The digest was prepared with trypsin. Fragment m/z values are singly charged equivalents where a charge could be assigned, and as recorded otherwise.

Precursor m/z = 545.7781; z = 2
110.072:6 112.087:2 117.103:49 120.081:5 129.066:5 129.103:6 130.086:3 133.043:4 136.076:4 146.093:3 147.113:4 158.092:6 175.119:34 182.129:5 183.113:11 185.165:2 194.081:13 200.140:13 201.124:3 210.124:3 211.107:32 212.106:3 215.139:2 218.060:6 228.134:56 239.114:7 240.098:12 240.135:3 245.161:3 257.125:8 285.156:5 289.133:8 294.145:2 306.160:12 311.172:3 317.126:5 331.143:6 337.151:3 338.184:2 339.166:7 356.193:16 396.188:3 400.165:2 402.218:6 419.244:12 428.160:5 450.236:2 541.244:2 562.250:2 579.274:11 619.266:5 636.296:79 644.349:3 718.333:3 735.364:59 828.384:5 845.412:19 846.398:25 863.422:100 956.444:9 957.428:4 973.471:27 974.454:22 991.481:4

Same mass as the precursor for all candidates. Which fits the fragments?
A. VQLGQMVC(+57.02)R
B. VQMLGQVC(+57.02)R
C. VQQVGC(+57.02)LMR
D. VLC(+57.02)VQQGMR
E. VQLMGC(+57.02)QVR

VQQVGC(+57.02)LMR, candidate C. Totals of matched b and y ions: 4 for A, 4 for B, 10 for C, 3 for D and 4 for E.

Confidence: 99%
Interpreted peaks: 175.119 (y1), 306.160 (y2), 419.244 (y3), 579.274 (y4), 636.296 (y5), 735.364 (y6), 863.422 (y7), 991.481 (y8), 228.134 (b2), 356.193 (b3), 158.092 (y1-NH3), 289.133 (y2-NH3), 402.218 (y3-NH3), 562.250 (y4-NH3), 619.266 (y5-NH3), 718.333 (y6-NH3), 846.398 (y7-NH3), 974.454 (y8-NH3), 210.124 (b2-H2O), 211.107 (b2-NH3), 338.184 (b3-H2O), 339.166 (b3-NH3), 200.140 (a2), 218.060 (GC(+57.02) internal), 257.125 (QQ internal), 285.156 (QVG internal), 317.126 (VGC(+57.02) internal), 331.143 (GC(+57.02)L internal), 112.087 (imm R-NH3), 133.043 (imm C(cam))